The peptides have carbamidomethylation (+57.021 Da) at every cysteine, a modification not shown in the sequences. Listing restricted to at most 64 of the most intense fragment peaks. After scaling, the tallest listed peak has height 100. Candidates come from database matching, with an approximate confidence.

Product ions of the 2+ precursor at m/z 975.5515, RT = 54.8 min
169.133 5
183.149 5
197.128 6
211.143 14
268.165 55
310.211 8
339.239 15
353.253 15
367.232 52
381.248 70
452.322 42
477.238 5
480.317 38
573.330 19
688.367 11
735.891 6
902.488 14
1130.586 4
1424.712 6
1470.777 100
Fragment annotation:
| m/z | ion |
|---|---|
| 573.330 | y5 |
| 688.367 | y6 +D |
| 902.488 | y8 +TI |
| 1130.586 | y10 +EV |
| 1470.777 | y14 |
| 735.891 | y14++ |
| 211.143 | b2 +LP |
| 310.211 | b3 +V |
| 381.248 | b4 +A |
| 480.317 | b5 +V |
| 183.149 | a2 |
| 353.253 | a4 |
| 452.322 | a5 |
| 169.133 | internal PV-CO |
| 197.128 | internal PV |
| 268.165 | internal PVA |
| 367.232 | internal PVAV |
Putative IDs:
1) LPVAVPSGVEVTIDGQQIK | very likely
Mods: none
Mass error: +2.6 ppm
Backbone bonds with an ion: 8 of 18
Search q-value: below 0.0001
Protein match: Large ribosomal subunit protein uL6 (rplF, A0A9R0NRB1)
Precursor neutral mass: 1949.088 Da
Residues whose order the peaks leave open: L1-P2, P6-V9, E10-V11, T12-I13, G15-K19

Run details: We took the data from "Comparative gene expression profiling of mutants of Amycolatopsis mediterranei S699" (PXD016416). The sample under study is from Amycolatopsis mediterranei S699. The proteins had been digested by trypsin. Note that the instrument was Q Exactive.